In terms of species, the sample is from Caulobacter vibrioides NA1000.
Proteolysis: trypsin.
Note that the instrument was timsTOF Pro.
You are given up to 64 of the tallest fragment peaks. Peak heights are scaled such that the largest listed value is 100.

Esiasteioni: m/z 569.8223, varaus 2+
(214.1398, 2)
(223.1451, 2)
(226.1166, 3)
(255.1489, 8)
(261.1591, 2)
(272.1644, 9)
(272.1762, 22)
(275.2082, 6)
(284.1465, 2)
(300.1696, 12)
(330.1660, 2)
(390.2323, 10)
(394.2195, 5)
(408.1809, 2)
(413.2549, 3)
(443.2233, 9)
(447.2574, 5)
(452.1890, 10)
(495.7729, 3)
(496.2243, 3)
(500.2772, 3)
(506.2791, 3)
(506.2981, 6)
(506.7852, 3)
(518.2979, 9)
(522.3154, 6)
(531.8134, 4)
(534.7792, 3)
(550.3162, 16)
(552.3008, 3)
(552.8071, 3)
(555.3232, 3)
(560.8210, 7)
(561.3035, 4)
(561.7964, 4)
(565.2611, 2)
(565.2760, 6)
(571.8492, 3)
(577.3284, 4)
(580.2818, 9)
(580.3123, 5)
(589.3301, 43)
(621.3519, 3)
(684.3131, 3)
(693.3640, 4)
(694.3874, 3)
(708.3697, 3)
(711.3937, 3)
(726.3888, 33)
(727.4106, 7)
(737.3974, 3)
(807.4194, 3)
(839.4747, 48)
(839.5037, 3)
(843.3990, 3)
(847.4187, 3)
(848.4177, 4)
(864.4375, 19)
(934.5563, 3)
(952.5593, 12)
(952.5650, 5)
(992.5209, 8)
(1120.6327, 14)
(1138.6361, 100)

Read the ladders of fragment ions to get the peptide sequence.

Neutral precursor mass: 1137.630 Da, from m/z 569.8223 at charge 2+.

The y ions, taken from the C-terminus, build up from water plus a proton (19.018):
y2 275.2082: +256.1904 = a mass that would fit K + K
y3 390.2323: +115.0241 = D
y4 447.2574: +57.0251 = G
y5 518.2979: +71.0405 = A
y6 589.3301: +71.0322 = A
y7 726.3888: +137.0587 = H
y8 839.4747: +113.0859 = L/I
y9 952.5593: +113.0846 = L/I
The whole peptide (MH+) lies 186.08 above the last y ion, matching W

b series from the N-terminal end, starting value H+ (1.007):
b2 300.1696: +299.1623 = possibly L/I + W
b3 413.2549: +113.0853 = L/I
b4 550.3162: +137.0613 = H
b5 621.3519: +71.0357 = A
b? 864.4375: +243.0856 = possibly D + Q, or E + N, or G + W
What remains between the final b ion and the whole peptide (MH+, less water)? 256.19 = a mass that would fit K + K

Putting the steps together: WLLHAAGD<gap 256.1904>. This is not a full sequence. I and L are not distinguished.

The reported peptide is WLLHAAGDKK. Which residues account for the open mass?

256.1904 = KK (calculated 256.190)
Whole peptide: calculated 1137.629 Da, measured 1137.630.

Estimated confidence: high
Fragment assignments: a2 = 272.18, y2 = 275.21, b2 = 300.17, y3 = 390.23, b3 = 413.25, y4 = 447.26, y5 = 518.30, a4 = 522.32, b4 = 550.32, prec-18(2+) = 560.82, prec-17(2+) = 561.30, y6 = 589.33, b5 = 621.35, y7 = 726.39, y8 = 839.47, b8 = 864.44, y9-18 = 934.56, y9 = 952.56, prec = 1138.64